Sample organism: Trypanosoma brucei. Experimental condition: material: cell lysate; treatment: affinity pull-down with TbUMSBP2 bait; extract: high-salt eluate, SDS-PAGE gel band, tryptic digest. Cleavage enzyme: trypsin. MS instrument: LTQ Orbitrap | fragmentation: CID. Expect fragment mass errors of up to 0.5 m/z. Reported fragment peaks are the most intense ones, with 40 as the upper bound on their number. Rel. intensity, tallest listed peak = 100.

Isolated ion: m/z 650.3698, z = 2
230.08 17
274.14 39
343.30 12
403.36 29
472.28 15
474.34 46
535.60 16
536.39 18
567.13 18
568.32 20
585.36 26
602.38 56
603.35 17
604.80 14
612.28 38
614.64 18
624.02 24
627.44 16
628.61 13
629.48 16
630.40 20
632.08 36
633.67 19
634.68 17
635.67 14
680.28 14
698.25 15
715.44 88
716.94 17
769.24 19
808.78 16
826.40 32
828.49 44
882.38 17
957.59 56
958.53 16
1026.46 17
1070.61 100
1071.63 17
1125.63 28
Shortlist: {"TQLELLQAEVR": 0.99}
Modifications: none
Calculated mass: 1298.7194 Da
Mass error: +4.3 ppm
Bonds covered: 9 of 10
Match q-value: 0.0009
Protein match: ODAD1 central coiled coil region domain-containing protein (Tb05.1P6.560, Q57ZQ9)
Protein's organism: Trypanosoma brucei
Stretches of unproven order: T1-Q2
Assigned peaks: b2+ at 230.08; y2+ at 274.14; b3+ at 343.30; y3+ at 403.36; b4+ at 472.28; y4+ at 474.34; b5-NH3+ at 568.32; b5+ at 585.36; y5+ at 602.38; y5+ M+1 at 603.35; y6+ at 715.44; b7+ at 826.40; y7+ at 828.49; y8+ at 957.59; y8+ M+1 at 958.53; b9+ at 1026.46; y9+ at 1070.61; y9+ M+1 at 1071.63; b10+ at 1125.63